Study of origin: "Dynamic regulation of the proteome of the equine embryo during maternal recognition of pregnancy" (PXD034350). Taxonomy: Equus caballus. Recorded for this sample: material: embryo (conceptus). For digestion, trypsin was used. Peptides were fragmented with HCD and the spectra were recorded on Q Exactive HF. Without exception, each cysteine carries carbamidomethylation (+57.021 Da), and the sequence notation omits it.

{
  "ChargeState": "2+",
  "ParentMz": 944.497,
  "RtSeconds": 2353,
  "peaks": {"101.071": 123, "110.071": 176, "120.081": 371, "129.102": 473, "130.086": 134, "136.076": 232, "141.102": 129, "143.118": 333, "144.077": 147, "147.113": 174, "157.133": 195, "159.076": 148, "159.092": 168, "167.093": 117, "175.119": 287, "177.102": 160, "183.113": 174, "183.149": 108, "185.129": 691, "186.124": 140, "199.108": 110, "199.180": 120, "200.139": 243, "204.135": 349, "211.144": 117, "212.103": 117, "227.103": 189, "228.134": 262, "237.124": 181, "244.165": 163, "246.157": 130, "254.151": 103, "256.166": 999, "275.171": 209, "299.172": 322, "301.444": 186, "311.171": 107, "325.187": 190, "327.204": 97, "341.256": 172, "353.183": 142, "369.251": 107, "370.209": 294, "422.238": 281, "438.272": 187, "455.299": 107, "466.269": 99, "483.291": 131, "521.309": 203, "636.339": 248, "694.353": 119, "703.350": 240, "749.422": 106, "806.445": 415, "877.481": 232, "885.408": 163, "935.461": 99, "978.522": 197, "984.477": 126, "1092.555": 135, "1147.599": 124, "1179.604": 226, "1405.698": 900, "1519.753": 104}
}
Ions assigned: no ion series assigned
Sequence: none found
Precursor neutral mass: 1886.979 Da